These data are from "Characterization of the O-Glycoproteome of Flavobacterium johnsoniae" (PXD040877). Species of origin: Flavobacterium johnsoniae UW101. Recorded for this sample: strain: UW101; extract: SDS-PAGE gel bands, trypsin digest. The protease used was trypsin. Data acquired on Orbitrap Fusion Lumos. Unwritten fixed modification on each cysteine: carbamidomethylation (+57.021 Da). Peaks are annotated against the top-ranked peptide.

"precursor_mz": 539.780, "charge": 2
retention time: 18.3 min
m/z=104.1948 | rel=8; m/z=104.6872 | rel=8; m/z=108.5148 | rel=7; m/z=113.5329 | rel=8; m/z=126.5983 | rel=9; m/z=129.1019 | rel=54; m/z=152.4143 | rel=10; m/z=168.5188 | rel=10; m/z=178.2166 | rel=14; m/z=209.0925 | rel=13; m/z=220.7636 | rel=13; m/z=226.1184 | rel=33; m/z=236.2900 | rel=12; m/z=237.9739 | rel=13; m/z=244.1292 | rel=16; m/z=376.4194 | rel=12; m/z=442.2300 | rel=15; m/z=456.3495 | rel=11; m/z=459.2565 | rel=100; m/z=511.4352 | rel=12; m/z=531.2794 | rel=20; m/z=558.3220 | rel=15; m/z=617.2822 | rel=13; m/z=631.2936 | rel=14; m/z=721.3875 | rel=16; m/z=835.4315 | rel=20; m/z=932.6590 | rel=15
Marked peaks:
459.2565	y4
558.3220	y5
721.3875	y6
835.4315	y7
244.1292	b2
129.1019	y1-H2O
442.2300	y4-NH3
226.1184	b2-H2O
First choice: DKNYVPTNK, 99%
Modified residues: none
Elemental formula: C47H75N13O16
Theoretical neutral mass: 1077.5455 Da
Intensity explained: 55%
Protein match: VWFA domain-containing protein (Fjoh_2058, A5FI82)
Location: 1583-1591
Species: Flavobacterium johnsoniae
Neutral mass: 1077.545 Da